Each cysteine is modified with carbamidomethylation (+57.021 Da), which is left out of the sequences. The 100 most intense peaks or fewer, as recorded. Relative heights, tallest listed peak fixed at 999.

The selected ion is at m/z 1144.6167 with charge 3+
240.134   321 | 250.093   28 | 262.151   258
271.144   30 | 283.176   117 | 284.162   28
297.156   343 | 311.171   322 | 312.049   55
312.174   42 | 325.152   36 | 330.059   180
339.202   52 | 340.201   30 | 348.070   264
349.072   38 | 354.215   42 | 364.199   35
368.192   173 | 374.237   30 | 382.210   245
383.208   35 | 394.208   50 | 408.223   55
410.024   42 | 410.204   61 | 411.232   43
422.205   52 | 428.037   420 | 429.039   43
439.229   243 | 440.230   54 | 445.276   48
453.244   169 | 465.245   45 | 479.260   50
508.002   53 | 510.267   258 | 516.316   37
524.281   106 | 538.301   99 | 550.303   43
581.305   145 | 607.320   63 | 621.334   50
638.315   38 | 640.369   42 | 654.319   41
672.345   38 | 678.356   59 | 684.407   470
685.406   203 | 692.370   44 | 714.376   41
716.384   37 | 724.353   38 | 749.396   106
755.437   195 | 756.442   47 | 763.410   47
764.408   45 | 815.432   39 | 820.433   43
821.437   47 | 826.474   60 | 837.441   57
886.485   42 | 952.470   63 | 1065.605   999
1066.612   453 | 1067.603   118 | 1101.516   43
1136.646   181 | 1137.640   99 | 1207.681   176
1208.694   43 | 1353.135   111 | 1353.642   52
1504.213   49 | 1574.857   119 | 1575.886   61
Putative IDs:
#1 VSTGSLIMIFEVAGAAPAAAPAQAAAPAAAAPAAAAGVK (strong, 90%)
Modified residues: none
Monoisotopic mass: 3430.8283 Da
Mass error: +0.0 ppm
Intensity explained: 57%
Backbone bonds with an ion: 10 of 38
Order taken from the database: V1-A20, P21-A24, P27-A29, P32-A33, A36-K39
Matched peaks: 1065.605 y13 | 684.407 y8 | 1066.612 y13 13C | 297.156 internal PAQ | 311.171 internal AAPA | 240.134 internal AAP | 510.267 internal PAQAAA | 382.210 internal PAAAA | 439.229 internal PAQAA | 685.406 y8 13C | 755.437 y9 | 1136.646 y14 | 1207.681 y15 | 368.192 internal APAQ | 1574.857 y19 | 1137.640 y14 13C | 826.474 y10 | 408.223 internal PAAAP | 440.230 internal PAQAA 13C | 479.260 internal PAAAPA | 445.276 y5 | 756.442 y9 13C | 1208.694 y15 13C | 312.174 internal AAPA 13C | 640.369 b7-H2O | 516.316 y6 | 374.237 y4

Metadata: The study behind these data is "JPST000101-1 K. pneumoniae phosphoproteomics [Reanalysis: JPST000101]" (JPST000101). Derived from Klebsiella pneumoniae. Sample details: extract: phosphopeptide enrichment. Proteolysis was carried out with trypsin. The mass spectrometer was TripleTOF 5600.